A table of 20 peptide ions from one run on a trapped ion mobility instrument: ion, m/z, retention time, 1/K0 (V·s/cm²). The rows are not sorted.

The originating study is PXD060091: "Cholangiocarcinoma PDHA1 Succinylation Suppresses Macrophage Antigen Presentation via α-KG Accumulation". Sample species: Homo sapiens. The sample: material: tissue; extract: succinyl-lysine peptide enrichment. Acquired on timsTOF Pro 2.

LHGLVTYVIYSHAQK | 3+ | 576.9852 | 31.5 min | 0.905
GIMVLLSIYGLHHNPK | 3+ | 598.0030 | 49.3 min | 0.896
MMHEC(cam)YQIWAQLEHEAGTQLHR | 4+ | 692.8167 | 44.3 min | 0.916
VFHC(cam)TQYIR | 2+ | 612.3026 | 15.5 min | 0.946
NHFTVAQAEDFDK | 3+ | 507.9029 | 23.9 min | 0.796
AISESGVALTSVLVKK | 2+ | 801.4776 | 38.4 min | 1.148
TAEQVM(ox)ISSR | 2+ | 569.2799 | 11.8 min | 0.868
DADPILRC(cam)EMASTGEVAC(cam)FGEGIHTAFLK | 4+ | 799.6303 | 40.1 min | 1.048
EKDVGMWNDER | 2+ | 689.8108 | 16.1 min | 0.946
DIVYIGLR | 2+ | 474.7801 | 42.1 min | 0.837
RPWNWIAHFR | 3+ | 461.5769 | 34.3 min | 0.783
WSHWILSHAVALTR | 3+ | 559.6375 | 39.8 min | 0.903
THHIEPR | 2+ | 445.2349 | 6.0 min | 0.823
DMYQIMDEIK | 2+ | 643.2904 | 49.2 min | 0.963
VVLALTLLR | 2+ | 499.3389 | 53.5 min | 0.886
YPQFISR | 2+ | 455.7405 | 26.1 min | 0.808
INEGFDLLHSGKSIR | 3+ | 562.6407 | 30.3 min | 0.921
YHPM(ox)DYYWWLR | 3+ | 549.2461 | 46.1 min | 0.818
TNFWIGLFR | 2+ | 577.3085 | 56.9 min | 0.901
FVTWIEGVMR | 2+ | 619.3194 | 52.0 min | 0.907